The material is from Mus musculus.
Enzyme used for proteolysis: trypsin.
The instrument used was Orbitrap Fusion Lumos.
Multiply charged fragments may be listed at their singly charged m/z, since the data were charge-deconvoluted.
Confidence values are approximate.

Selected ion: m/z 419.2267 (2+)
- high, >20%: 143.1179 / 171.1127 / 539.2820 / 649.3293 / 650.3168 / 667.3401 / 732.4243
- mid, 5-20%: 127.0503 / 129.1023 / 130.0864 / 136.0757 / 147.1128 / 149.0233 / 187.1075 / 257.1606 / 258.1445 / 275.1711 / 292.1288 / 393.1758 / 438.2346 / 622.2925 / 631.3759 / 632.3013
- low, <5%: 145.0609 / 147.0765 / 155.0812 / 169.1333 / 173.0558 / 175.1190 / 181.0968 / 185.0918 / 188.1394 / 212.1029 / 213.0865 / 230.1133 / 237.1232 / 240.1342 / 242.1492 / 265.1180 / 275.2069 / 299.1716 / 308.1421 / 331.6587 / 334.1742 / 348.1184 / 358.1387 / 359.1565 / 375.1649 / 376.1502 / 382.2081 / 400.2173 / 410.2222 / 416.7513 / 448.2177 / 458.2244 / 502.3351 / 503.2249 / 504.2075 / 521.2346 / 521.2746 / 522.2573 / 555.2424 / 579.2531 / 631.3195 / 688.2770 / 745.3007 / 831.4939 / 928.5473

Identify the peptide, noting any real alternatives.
{"GLQTYQK": 0.99}

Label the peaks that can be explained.
y1-H2O: 129.1023
y1-NH3: 130.0864
imm. Y: 136.0757
a2: 143.1179
y1: 147.1128
b2: 171.1127
internal-QT-H2O: 212.1029
internal-QT: 230.1133
internal-TY-CO: 237.1232
internal-LQ: 242.1492
y2-H2O: 257.1606
y2-NH3: 258.1445
internal-TY: 265.1180
y2: 275.1711
internal-YQ: 292.1288
b3: 299.1716
y5++: 334.1742
internal-QTY-H2O: 375.1649
b4-H2O: 382.2081
internal-QTY: 393.1758
b4: 400.2173
p-H2O++: 410.2222
y3: 438.2346
internal-QTYQ: 521.2346
y4-H2O: 521.2746
y4-NH3: 522.2573
y4: 539.2820
y5-H2O: 649.3293
y5-NH3: 650.3168
y5: 667.3401

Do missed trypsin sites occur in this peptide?
The peptide contains none.

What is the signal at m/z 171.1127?
m/z 171.1127 is b2: the first 2 residues (GL), charge 1+.